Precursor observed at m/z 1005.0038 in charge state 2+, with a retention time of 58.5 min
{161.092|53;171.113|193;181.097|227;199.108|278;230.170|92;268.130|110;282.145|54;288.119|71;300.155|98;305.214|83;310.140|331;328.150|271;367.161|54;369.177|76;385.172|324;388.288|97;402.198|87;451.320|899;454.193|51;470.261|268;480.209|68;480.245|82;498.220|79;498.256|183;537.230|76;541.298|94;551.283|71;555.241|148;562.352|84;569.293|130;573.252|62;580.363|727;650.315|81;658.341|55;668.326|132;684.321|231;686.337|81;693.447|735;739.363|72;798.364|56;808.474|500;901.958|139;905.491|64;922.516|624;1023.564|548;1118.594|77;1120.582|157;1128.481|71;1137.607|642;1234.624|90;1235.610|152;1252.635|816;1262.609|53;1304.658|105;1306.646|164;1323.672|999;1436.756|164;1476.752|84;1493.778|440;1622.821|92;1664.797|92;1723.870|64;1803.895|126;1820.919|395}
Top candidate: TSPTEGLADNTNDLEK[TMTpro], probability 0.99
Mass error: +0.5 ppm
Bond coverage: 14 of 15
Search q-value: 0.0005
Peak identities: [(1323.672, "y9"), (451.320, "y1"), (1252.635, "y8"), (693.447, "y3"), (580.363, "y2"), (1137.607, "y7"), (922.516, "y5"), (1023.564, "y6"), (808.474, "y4"), (1493.778, "y11"), (1820.919, "y14"), (310.140, "internal-PTE-H2O"), (385.172, "internal-PTEG"), (199.108, "internal-PT"), (328.150, "internal-PTE"), (181.097, "internal-PT-H2O"), (171.113, "internal-GL"), (498.256, "internal-PTEGL"), (1436.756, "y10"), (1306.646, "y9-NH3"), (1120.582, "y7-NH3"), (1235.610, "y8-NH3"), (555.241, "b6-H2O"), (901.958, "y14-H2O++"), (668.326, "b7-H2O"), (569.293, "internal-PTEGLA"), (1803.895, "y14-NH3"), (268.130, "b3-H2O"), (300.155, "internal-EGL"), (1622.821, "y12"), (1234.624, "y8-H2O"), (562.352, "y2-H2O"), (1476.752, "y11-NH3"), (305.214, "tag ion"), (686.337, "b7"), (498.220, "b5-H2O"), (369.177, "b4-H2O"), (739.363, "b8-H2O"), (288.119, "internal-TEG"), (905.491, "y5-NH3"), (1723.870, "y13"), (573.252, "b6"), (658.341, "a7"), (282.145, "internal-EGL-H2O"), (161.092, "a2")]

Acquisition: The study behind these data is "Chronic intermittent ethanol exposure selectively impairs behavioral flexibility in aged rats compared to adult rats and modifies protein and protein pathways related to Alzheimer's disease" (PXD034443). Species: Rattus norvegicus. Sample details: material: hippocampus; time: young adult (8 weeks old at start); tmt mix: ethanol gavage and water gavage rats; fraction: 2. The protease used was trypsin. Measured on Q Exactive HF.